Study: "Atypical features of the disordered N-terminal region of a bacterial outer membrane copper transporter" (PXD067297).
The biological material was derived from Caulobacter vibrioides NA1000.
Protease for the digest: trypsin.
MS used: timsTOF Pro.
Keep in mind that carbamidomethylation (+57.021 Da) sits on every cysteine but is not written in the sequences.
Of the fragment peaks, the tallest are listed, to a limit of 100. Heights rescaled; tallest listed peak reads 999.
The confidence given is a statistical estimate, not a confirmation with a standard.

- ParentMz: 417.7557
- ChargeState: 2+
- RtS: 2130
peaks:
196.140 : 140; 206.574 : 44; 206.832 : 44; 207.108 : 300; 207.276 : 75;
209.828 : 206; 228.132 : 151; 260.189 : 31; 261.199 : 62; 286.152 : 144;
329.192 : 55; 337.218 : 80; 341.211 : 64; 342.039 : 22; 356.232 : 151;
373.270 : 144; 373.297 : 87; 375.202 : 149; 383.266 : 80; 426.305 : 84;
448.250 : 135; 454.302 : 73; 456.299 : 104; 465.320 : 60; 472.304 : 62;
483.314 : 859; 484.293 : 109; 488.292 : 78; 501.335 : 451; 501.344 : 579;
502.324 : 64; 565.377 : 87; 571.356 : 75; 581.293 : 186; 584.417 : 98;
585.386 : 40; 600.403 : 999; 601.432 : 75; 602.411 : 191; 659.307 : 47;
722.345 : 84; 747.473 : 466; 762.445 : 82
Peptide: SFVQILK, 90%
Formula: C40H67N9O10
Mass error: -5.1 ppm
Bonds covered: 3 of 6
Protein's organism: Caulobacter vibrioides
Observed mass: 833.497 Da
Specificity: one end was not made by the enzyme
Order taken from the database: Q4-K7
Interpreted peaks:
y4 501.34
y5 600.40
y6 747.47
int(FVQ) 375.20
int(VQIL) 454.30